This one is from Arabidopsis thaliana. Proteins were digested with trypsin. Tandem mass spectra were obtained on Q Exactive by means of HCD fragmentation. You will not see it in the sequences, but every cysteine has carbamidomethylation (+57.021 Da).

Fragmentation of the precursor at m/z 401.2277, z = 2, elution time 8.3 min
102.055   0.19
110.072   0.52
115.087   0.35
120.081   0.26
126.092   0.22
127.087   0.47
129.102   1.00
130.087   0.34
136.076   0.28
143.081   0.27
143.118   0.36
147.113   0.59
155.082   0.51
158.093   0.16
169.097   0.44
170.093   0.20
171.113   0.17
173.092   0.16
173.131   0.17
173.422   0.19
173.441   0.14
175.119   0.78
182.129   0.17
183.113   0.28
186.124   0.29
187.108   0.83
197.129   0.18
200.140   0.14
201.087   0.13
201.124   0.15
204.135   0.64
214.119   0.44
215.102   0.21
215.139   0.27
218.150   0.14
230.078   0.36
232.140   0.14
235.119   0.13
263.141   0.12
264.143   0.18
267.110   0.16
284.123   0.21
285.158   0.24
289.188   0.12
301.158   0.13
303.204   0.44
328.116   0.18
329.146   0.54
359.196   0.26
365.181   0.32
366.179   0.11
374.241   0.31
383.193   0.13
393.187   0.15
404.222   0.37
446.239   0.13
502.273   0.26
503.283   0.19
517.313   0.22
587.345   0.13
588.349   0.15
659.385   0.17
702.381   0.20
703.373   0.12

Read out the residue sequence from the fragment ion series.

The neutral mass calculated from the precursor m/z 401.2277 and charge 2+ is 800.441 Da.

y series (read from the C-terminus; start 19.018, water plus a proton):
y1 147.113: +128.095 = K
y2 204.135: +57.022 = G
y3 303.204: +99.069 = V
y4 374.241: +71.037 = A
y? 702.381: +328.140 = a stretch that the mass alone does not identify
From the end of the y ladder to the whole peptide (MH+): 99.07 = V

The b series is read from the N-terminus and starts from a proton (1.007):
b2 215.102: +214.095 = maybe D + V; order not shown
b3 329.146: +114.044 = N

The complement of y 702.381 lies 115.03 from b 215.102: D
The complement of y 374.241 lies 99.07 from b 329.146: V

VDNVAVGK matches; calculated mass 800.439 Da.

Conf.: confident
Fragment ions: 129.102 -> y1-H2O; 187.108 -> a2; 204.135 -> y2; 147.113 -> y1; 329.146 -> b3; 303.204 -> y3; 130.087 -> y1-NH3; 374.241 -> y4; 186.124 -> y2-H2O; 285.158 -> internal-NVA; 215.102 -> b2; 702.381 -> y7